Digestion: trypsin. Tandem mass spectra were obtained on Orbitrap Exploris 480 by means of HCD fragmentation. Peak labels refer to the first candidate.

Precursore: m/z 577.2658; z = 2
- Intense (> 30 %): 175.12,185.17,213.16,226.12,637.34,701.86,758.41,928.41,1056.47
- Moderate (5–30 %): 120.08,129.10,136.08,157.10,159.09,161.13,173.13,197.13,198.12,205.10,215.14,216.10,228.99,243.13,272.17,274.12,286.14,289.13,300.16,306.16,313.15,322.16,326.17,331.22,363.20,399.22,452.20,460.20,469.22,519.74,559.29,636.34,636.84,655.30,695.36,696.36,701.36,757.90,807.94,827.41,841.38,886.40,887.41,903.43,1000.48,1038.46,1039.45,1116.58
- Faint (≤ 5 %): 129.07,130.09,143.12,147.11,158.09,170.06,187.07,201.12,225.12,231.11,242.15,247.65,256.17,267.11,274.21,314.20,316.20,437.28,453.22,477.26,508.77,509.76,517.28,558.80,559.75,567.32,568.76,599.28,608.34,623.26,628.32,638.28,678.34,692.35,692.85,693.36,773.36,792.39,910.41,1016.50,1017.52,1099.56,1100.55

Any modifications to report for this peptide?
Negative.

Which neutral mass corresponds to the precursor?
1152.517 Da; that is (m/z − 1.00728) times 2.

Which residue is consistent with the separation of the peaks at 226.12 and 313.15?
The gap is 87.03, which matches serine (S), residue mass 87.03.

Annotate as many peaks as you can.
- 175.12: y1
- 306.16: y2
- 469.22: y3
- 655.30: y4
- 841.38: y5
- 928.41: y6
- 1056.47: y7
- 226.12: b2
- 313.15: b3
- 158.09: y1-17
- 289.13: y2-17
- 452.20: y3-17
- 638.28: y4-17
- 1038.46: y7-18
- 1039.45: y7-17
- 519.74: y7-18^2+
- 198.12: a2
- 460.20: SWW internal
- 623.26: SWWY internal
- 136.08: immonium Y
- 159.09: immonium W

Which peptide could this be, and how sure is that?
  PQSWWYMR | 0.99

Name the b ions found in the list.
b2 and b3.

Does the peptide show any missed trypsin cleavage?
No missed sites.